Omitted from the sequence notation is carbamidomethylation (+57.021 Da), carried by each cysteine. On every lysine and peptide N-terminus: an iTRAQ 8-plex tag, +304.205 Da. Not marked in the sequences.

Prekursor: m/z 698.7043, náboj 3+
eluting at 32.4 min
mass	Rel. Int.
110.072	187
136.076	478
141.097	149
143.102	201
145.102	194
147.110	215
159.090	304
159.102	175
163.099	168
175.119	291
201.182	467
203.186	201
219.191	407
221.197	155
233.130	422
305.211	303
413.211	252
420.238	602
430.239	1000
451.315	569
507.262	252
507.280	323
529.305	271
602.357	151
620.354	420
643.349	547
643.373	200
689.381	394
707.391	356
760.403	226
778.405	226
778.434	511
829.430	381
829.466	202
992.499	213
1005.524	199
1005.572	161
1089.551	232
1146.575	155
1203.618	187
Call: DSISAIGGPYWNVPTGR, 0.99
Modified residues: only the fixed ones; Monoisotopic mass: 2093.0849 Da; Precursor error: +3.0 ppm; Matched intensity: 60%; Backbone bonds with an ion: 13 of 16; Observed mass: 2093.091 Da
Fragment ions: y4 = 430.239; b1 = 420.238; y6 = 643.349; b5 = 778.434; Imm-Y = 136.076; b3 = 620.354; b4-H2O = 689.381; y7 = 829.430; b4 = 707.391; b2 = 507.280; Imm-W = 159.090; intact tag = 305.211; y1 = 175.119; y5 = 529.305; y4-NH3 = 413.211; y9 = 1089.551; b5-H2O = 760.403; y8 = 992.499; b8 = 1005.572; y10 = 1146.575

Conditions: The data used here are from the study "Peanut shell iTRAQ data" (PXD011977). The analysed material came from Arachis hypogaea. Sample conditions: run type: fraction series; material: shell; extract: high-pH reversed-phase peptide fraction; itraq channels: mixed treatment conditions. Proteolytic enzyme: trypsin. Measured on TripleTOF 5600.